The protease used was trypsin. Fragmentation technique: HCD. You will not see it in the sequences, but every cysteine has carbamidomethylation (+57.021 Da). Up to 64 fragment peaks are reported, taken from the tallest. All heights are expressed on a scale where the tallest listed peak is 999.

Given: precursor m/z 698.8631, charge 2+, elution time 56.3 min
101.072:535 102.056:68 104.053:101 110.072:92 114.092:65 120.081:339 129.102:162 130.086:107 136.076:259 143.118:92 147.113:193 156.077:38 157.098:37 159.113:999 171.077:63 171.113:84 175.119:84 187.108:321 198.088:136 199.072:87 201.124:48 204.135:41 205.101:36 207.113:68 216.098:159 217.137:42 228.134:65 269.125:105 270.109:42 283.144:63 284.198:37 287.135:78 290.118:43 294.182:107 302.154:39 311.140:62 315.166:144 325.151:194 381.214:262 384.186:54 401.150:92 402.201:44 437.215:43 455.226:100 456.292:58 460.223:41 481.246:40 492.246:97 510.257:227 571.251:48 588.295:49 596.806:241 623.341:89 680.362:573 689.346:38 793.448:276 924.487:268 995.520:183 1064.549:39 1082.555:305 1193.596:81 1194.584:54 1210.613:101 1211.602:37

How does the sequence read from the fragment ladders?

Precursor m/z 698.8631, charge 2+, neutral mass 1395.712 Da.

y ions in order from the C-terminus, measured from water plus a proton (19.018):
y1 147.113: +128.095 = K
y2 294.182: +147.069 = F
y3 381.214: +87.032 = S
y4 510.257: +129.043 = E
y5 623.341: +113.084 = L/I
y6 680.362: +57.021 = G
y7 793.448: +113.086 = L/I
y8 924.487: +131.039 = M
y9 995.520: +71.033 = A
y10 1082.555: +87.035 = S
y11 1210.613: +128.058 = Q
From: last y ion; to: whole peptide (MH+); difference: 186.11 = a mass that would fit S + V

b ladder, starting at 1.007 for a proton, read from the N-terminus:
b2 187.108: +186.101 = a mass that would fit S + V
b3 315.166: +128.058 = Q
b4 402.201: +87.035 = S

These steps get as far as {186.101}QSAMLGLESFK, leaving the gaps open. Leu and Ile weigh the same, so both are written L.

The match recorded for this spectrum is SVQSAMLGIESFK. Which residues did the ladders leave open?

186.101: SV, 186.100 by calculation
Its calculated mass is 1395.707 Da, and the precursor gives 1395.712.

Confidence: 0.99
Interpreted peaks: immonium Q at 101.072, immonium E at 102.056, immonium M at 104.053, immonium F at 120.081, y1-H2O at 129.102, y1-NH3 at 130.086, int. LG-CO at 143.118, y1 at 147.113, a2 at 159.113, int. LG at 171.113, b2 at 187.108, int. QS-H2O at 198.088, int. QS at 216.098, int. VQ at 228.134, int. QSA-H2O at 269.125, int. LGI at 284.198, int. QSA at 287.135, int. SAM at 290.118, y2 at 294.182, int. MLG at 302.154, b3 at 315.166, y3 at 381.214, b4-H2O at 384.186, b4 at 402.201, b5-H2O at 455.226, y4-H2O at 492.246, y4 at 510.257, y11-H2O++ at 596.806, y5 at 623.341, y6 at 680.362, y7 at 793.448, y8 at 924.487, y9 at 995.520, y10-H2O at 1064.549, y10 at 1082.555, y11-NH3 at 1193.596, y11 at 1210.613